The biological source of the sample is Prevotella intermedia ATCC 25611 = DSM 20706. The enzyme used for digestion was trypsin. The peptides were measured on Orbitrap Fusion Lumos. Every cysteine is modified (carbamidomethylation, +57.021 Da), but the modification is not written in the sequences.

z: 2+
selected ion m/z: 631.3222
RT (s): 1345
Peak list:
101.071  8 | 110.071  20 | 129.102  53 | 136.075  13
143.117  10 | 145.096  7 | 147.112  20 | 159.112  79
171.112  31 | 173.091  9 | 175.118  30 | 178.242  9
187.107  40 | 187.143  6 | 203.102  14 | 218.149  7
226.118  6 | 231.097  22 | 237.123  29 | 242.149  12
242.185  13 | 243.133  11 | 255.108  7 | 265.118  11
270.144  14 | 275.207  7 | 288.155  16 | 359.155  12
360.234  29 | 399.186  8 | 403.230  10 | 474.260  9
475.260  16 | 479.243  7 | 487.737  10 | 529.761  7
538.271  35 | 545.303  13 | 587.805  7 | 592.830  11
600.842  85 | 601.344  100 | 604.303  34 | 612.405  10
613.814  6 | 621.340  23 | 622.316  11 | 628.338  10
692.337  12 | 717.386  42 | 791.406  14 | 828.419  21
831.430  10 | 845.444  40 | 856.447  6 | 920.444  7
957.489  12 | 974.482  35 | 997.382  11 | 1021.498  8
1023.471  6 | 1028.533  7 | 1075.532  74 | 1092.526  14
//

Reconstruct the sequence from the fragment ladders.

Taking the precursor at m/z 631.3222 with its charge of 2+, we get a neutral mass of 1260.630 Da.

y series, C-terminal residue first, counted from water plus a proton (19.018):
y1 175.118: +156.100 = R
y3 360.234: +185.116 = a gap that could be G + K
y4 475.260: +115.026 = D
y5 604.303: +129.043 = E
y6 717.386: +113.083 = L/I
y7 845.444: +128.058 = Q
y8 974.482: +129.038 = E
y9 1075.532: +101.050 = T
From the final y ion to the whole peptide (MH+): 186.11 = a gap that could be S + V

b ions in order from the N-terminus, measured from a proton (1.007):
b2 187.107: +186.100 = a gap that could be S + V
b3 288.155: +101.048 = T

Sequence with mass gaps: <gap 186.100>TEQLED<gap 185.116>R. Read L as L or I.

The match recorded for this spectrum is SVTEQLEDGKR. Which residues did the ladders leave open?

186.100 Da is SV, whose residues add up to 186.100.
185.116 Da is GK, whose residues add up to 185.116.
Peptide mass: 1260.631 Da (calculated).

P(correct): 99%
Interpreted peaks: 175.118 = y1 +R; 360.234 = y3 +GK; 475.260 = y4 +D; 604.303 = y5 +E; 717.386 = y6 +L; 845.444 = y7 +Q; 974.482 = y8 +E; 1075.532 = y9 +T; 538.271 = y9^2+; 587.805 = y10^2+ +V; 187.107 = b2 +SV; 288.155 = b3 +T; 828.419 = y7-NH3; 529.761 = y9-NH3^2+; 270.144 = b3-H2O; 399.186 = b4-H2O; 159.112 = a2; 622.316 = prec-H2O^2+; 203.102 = int(TE-CO); 231.097 = int(TE); 243.133 = int(LE); 359.155 = int(TEQ); 101.071 = immonium Q
Likely interfering peptide: VAATEVM[+15.9949]AAGQAK [z=2] - 147.112 = y1; 171.112 = b2; 218.149 = y2; 242.149 = b3; 403.230 = y4; 545.303 = y6; 692.337 = y7; 791.406 = y8; 920.444 = y9; 1021.498 = y10; 1092.526 = y11